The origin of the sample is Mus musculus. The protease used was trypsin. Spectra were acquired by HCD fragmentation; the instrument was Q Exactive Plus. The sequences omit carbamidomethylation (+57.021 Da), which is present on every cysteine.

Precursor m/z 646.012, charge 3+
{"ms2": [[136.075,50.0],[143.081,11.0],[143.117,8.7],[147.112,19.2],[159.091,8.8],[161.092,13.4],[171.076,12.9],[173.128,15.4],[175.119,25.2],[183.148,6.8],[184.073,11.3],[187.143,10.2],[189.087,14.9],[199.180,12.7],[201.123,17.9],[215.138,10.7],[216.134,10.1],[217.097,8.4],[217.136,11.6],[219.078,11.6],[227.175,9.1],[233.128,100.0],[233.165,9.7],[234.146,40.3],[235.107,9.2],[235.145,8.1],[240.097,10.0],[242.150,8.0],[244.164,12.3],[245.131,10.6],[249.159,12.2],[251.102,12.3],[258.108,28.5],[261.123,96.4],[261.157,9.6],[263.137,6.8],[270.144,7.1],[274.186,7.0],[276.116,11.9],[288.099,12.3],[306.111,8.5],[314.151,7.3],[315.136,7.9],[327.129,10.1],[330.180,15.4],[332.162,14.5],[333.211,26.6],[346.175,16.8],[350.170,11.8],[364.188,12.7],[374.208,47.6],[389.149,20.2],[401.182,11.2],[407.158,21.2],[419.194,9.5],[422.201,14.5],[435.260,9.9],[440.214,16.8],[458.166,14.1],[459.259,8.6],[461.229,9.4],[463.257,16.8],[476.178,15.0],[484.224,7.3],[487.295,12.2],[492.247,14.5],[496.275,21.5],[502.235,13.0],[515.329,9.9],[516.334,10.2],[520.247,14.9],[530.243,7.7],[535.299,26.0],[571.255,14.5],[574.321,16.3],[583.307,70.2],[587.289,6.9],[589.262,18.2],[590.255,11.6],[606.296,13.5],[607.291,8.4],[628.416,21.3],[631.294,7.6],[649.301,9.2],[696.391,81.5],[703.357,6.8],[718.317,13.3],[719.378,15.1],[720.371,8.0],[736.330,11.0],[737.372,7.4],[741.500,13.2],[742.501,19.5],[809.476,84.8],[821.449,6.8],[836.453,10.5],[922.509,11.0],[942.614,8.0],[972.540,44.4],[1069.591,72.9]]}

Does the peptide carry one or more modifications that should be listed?
No modification to report.

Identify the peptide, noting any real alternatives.
TSSMIFSIPYIISYVSK [0.99]

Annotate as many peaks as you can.
147.112 is y1; 234.146 is y2; 333.211 is y3; 496.275 is y4; 583.307 is y5; 696.391 is y6; 809.476 is y7; 972.540 is y8; 1069.591 is y9; 535.299 is y9^2; 189.087 is b2; 276.116 is b3; 407.158 is b4; 520.247 is b5; 216.134 is y2-18; 171.076 is b2-18; 258.108 is b3-18; 389.149 is b4-18; 502.235 is b5-18; 649.301 is b6-18; 736.330 is b7-18; 161.092 is a2; 492.247 is a5; 288.099 is internal SSM-18; 306.111 is internal SSM; 314.151 is internal SMI-18; 332.162 is internal SMI; 346.175 is internal ISY-18; 350.170 is internal SYV; 364.188 is internal ISY; 374.208 is internal IPY; 419.194 is internal SSMI; 463.257 is internal ISYV; 574.321 is internal PYIIS; 136.075 is imm. Y

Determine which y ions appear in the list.
y1, y2, y3, y4, y5, y6, y7, y8 and y9.

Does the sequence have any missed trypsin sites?
The peptide contains none.